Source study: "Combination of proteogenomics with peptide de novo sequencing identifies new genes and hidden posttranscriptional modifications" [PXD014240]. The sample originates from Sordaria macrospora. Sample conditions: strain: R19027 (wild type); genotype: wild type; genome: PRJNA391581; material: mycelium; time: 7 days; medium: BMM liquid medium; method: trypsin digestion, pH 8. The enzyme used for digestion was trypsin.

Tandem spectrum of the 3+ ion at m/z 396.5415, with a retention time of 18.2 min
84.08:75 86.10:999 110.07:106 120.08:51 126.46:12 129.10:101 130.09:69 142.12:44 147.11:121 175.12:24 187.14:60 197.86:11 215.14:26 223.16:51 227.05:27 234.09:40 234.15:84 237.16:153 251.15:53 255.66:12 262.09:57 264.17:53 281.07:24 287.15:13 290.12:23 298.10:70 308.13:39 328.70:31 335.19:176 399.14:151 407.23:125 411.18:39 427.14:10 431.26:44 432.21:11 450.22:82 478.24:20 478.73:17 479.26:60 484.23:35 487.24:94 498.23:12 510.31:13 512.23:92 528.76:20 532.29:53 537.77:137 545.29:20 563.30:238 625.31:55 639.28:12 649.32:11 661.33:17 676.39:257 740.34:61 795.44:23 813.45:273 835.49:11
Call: ITC[Carbamidomethyl]HILDTSK, 0.99
Modifications: carbamidomethylation on C3
Chemical formula: C50H86N14O17S
Bonds covered: 9 of 9
Source protein: 5-hydroxyisourate hydrolase (SMACR_04493, A0A8S9A055)
Position in protein: 7-16
Measured neutral mass: 1186.603 Da
Stretches of unproven order: none
Annotation: 84.08 is K-NH3 immonium; 86.10 is L/I immonium; 110.07 is H immonium; 129.10 is y1-H2O; 130.09 is y1-NH3; 147.11 is y1; 187.14 is a2; 215.14 is b2; 223.16 is int(HI-CO); 234.09 is int(TC[Carbamidomethyl]-CO); 234.15 is y2; 251.15 is int(HI); 262.09 is int(TC[Carbamidomethyl]); 298.10 is int(C[Carbamidomethyl]H); 335.19 is y3; 399.14 is int(TC[Carbamidomethyl]H); 407.23 is y7++; 411.18 is int(C[Carbamidomethyl]HI); 432.21 is y4-H2O; 450.22 is y4; 478.24 is y8-H2O++; 478.73 is y8-NH3++; 479.26 is int(HILD); 484.23 is a4; 487.24 is y8++; 512.23 is b4; 528.76 is y9-H2O++; 537.77 is y9++; 545.29 is y5-H2O; 563.30 is y5; 625.31 is b5; 676.39 is y6; 795.44 is y7-H2O; 813.45 is y7